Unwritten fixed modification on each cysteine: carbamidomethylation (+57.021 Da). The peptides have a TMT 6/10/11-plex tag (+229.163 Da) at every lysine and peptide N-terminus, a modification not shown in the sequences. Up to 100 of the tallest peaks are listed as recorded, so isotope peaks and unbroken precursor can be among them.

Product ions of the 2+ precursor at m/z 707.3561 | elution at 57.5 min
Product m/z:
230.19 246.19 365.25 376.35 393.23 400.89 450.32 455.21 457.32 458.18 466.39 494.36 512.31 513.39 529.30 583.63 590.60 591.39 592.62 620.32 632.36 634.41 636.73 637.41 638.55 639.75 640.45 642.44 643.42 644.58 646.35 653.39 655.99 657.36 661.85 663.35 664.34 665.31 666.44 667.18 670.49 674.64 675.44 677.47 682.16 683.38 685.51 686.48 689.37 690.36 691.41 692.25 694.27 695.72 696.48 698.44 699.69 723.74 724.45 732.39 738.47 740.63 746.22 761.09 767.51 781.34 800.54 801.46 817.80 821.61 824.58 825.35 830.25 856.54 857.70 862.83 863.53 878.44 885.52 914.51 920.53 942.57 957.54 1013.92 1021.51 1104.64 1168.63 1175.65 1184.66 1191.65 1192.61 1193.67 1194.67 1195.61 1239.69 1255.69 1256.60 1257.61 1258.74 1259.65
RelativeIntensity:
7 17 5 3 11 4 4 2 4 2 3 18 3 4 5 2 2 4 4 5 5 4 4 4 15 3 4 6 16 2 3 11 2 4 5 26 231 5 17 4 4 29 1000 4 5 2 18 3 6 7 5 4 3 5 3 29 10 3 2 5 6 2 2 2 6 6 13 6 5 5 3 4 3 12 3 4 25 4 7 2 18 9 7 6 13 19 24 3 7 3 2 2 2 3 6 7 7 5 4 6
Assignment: YTPM[Oxidation]FGPEAR 90%
Matched intensity: 3%; Cleavages seen: 1 of 9; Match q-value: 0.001
Peak labels: 1168.63 b8; 698.44 p-H2O++

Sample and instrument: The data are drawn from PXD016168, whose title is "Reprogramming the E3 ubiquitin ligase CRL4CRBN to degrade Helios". The analysed material came from Homo sapiens. Sample conditions: run type: fraction series; strain: Jurkat; material: cells; health: T-cell acute lymphoblastic leukemia cell line; time: 4 hours; tmt channels: vehicle (DMSO) x3, ALV1 1 µM, ALV2 1 µM; fraction: 17. The proteins underwent trypsin digestion. MS instrument: Orbitrap Fusion Lumos | fragmentation: CID. Expect fragment mass errors of up to 0.5 m/z.